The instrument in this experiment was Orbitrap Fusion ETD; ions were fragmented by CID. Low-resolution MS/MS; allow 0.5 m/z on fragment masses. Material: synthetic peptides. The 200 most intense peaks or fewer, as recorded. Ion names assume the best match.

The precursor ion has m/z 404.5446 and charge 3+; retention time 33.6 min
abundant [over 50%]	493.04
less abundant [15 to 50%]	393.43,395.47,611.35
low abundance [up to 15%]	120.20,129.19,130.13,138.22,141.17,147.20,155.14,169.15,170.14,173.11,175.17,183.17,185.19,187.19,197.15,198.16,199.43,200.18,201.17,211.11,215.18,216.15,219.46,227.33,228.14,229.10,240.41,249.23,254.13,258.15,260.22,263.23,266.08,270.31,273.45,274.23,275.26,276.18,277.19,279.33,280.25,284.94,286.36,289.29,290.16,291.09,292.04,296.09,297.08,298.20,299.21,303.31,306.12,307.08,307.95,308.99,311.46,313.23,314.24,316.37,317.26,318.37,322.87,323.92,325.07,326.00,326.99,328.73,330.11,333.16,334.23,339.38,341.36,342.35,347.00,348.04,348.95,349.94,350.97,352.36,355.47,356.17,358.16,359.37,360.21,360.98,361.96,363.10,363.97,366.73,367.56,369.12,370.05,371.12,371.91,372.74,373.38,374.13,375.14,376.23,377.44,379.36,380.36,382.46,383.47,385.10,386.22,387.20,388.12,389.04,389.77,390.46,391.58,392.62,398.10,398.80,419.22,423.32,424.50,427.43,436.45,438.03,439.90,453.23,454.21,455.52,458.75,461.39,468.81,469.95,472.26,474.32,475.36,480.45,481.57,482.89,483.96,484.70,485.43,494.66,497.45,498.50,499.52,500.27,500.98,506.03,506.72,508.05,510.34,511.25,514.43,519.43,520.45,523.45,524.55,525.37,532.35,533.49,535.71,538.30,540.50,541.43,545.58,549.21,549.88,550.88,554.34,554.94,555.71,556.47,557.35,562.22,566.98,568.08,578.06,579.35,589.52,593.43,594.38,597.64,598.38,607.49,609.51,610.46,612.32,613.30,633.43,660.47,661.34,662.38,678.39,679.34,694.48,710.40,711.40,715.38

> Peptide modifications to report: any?
No, none.

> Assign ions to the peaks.
200.18: a2, 228.14: b2, 436.45: y6^2, 453.23: y3, 454.21: y3+i, 493.04: y7^2, 549.21: y8^2

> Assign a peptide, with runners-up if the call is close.
1. NLLRFDYDR (confidence 95%)

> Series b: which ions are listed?
b2.

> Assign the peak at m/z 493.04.
m/z 493.04: y7^2, the last 7 residues (LRFDYDR), charge 2+.